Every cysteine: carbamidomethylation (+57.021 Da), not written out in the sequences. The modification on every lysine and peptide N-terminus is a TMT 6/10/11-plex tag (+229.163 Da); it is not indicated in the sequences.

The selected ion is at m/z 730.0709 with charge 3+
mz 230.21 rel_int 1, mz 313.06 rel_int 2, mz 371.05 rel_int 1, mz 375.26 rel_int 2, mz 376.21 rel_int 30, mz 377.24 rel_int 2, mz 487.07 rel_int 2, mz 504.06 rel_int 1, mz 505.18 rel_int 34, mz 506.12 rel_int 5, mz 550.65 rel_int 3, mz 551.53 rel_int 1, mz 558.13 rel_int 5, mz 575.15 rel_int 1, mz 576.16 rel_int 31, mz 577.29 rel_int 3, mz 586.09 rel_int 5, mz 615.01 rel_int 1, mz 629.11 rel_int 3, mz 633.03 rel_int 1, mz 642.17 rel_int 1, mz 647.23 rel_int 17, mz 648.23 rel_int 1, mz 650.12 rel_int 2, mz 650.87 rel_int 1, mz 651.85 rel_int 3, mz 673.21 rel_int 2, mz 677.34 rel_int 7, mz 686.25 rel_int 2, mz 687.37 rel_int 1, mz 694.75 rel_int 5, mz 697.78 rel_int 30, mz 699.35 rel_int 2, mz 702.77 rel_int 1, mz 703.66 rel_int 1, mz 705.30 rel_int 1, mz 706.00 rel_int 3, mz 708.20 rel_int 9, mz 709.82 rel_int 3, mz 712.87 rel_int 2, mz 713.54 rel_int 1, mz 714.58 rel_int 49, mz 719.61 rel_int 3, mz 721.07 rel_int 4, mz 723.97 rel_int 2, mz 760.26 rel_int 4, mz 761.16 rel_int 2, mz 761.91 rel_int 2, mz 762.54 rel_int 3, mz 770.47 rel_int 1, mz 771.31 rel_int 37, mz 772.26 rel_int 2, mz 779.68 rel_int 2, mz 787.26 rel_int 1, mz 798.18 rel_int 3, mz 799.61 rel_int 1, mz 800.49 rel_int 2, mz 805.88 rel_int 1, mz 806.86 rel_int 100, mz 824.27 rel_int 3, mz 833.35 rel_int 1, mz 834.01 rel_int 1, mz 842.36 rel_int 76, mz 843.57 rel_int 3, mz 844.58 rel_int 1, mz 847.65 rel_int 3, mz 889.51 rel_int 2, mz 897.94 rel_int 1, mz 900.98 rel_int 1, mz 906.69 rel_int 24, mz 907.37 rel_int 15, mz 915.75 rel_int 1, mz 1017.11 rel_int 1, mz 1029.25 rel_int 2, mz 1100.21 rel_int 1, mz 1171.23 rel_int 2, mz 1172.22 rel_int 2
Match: LQQQSSQAAQELAAEK (0.99)
Modifications: only the fixed ones | Elemental formula: C87[13C]8H160N24[15N]2O32 | Share of listed intensity explained: 72% | Bonds covered: 7 of 15 | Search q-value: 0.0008 | Source protein: Early endosome antigen 1 (Eea1, Q8BL66) | Residues: 996-1011 | Measured neutral mass: 2187.191 Da
What each peak is: 376.21 -> y1; 377.24 -> y1 isotope; 505.18 -> y2; 506.12 -> y2 isotope; 550.65 -> b8++; 558.13 -> y3-H2O; 576.16 -> y3; 586.09 -> b9++; 647.23 -> y4; 648.23 -> y4 isotope; 714.58 -> b11++; 760.26 -> y5; 761.16 -> y5 isotope; 771.31 -> b12++; 806.86 -> b13++; 842.36 -> b14++; 906.69 -> b15++

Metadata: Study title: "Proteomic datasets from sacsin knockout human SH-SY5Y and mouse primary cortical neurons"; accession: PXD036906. organism=Mus musculus. The protease here was trypsin. The peptide ions were fragmented by CID. MS2 resolution: low (0.5 m/z tolerance).